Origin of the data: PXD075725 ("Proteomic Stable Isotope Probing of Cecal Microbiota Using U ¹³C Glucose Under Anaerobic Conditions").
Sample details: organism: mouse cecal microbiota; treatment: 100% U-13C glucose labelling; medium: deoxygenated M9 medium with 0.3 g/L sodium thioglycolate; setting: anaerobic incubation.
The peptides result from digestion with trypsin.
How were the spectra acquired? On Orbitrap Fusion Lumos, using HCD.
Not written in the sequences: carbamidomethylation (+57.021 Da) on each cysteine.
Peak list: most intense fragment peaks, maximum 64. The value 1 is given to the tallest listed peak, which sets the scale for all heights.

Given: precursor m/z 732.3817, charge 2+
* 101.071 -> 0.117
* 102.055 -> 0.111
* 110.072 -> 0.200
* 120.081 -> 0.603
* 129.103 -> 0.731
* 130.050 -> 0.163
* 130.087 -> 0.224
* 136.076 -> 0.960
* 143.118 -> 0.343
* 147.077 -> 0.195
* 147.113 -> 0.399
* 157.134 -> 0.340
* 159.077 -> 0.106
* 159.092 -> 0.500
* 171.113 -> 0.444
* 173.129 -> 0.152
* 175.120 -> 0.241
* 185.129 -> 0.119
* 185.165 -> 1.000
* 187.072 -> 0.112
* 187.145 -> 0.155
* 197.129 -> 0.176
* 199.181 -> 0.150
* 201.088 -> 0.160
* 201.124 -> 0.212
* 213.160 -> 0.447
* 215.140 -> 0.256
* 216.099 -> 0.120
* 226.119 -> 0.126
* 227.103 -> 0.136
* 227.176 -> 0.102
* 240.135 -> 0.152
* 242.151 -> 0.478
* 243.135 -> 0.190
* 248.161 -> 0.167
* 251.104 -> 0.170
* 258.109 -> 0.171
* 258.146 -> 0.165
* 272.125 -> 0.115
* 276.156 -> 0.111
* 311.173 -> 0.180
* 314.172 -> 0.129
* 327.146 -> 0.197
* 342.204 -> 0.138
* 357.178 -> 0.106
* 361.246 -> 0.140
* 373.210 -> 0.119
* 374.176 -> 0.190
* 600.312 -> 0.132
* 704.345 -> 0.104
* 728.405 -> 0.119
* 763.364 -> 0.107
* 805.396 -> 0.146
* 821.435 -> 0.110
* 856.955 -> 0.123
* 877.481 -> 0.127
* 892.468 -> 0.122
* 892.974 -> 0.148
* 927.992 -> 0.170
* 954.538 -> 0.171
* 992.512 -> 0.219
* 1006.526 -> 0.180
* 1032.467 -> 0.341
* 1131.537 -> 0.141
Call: GTWLELMTEQKK [highly likely, 90%]
Monoisotopic mass: 1462.7490 Da | Error: -0.1 ppm | Explained intensity: 19% | Residues whose order the peaks leave open: G1-T2, W3-L4, L6-K11
Assignments:
129.103 y1-H2O
159.092 immonium W
147.113 y1
130.087 y1-NH3
327.146 b3-H2O
1006.526 y8
877.481 y7
101.071 immonium Q
102.055 immonium E
159.077 b2